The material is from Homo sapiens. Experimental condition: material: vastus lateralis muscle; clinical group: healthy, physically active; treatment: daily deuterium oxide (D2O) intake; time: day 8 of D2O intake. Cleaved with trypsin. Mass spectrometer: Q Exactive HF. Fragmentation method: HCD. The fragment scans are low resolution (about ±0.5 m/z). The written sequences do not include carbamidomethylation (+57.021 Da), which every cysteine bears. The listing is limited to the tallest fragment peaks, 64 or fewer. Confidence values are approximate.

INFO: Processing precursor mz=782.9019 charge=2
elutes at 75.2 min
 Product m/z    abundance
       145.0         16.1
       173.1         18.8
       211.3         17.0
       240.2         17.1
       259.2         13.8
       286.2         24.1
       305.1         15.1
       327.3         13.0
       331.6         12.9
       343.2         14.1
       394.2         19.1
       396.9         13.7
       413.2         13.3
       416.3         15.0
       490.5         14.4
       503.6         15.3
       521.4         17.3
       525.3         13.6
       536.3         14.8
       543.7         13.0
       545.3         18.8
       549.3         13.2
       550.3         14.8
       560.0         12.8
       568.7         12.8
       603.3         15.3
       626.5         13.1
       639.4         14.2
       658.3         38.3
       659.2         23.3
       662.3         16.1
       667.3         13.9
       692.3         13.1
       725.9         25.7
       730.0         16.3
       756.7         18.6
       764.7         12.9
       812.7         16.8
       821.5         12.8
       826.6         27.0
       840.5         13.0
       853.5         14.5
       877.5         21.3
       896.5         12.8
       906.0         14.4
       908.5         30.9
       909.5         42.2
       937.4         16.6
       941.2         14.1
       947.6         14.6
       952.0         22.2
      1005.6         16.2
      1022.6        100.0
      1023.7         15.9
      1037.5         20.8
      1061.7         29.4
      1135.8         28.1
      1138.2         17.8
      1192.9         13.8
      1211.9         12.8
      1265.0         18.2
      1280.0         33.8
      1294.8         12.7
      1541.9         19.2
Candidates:
1. [+43.0058]-ELGSLNSYLEQLR [highly likely, 90%]
Molecular formula: C67H109N19O24
Calculated monoisotopic mass: 1563.7893 Da
Precursor mass error: -0.0 ppm
Explained intensity: 35%
Backbone bonds with an ion: 10 of 12
Taxon: Homo sapiens
Neutral mass: 1563.789 Da
Order not shown by the fragments: Q11-R13
Annotated peaks: 145.0 (a(1)) | 173.1 (b(1)) | 286.2 (b(2)) | 343.2 (b(3)) | 416.3 (y(3)) | 525.3 (b(5)-H2O) | 545.3 (y(4)) | 568.7 (y(9)++) | 639.4 (b(6)-H2O) | 658.3 (y(5)) | 821.5 (y(6)) | 908.5 (y(7)) | 1005.6 (y(8)-NH3) | 1022.6 (y(8)) | 1023.7 (y(8) M+1) | 1135.8 (y(9)) | 1280.0 (y(11))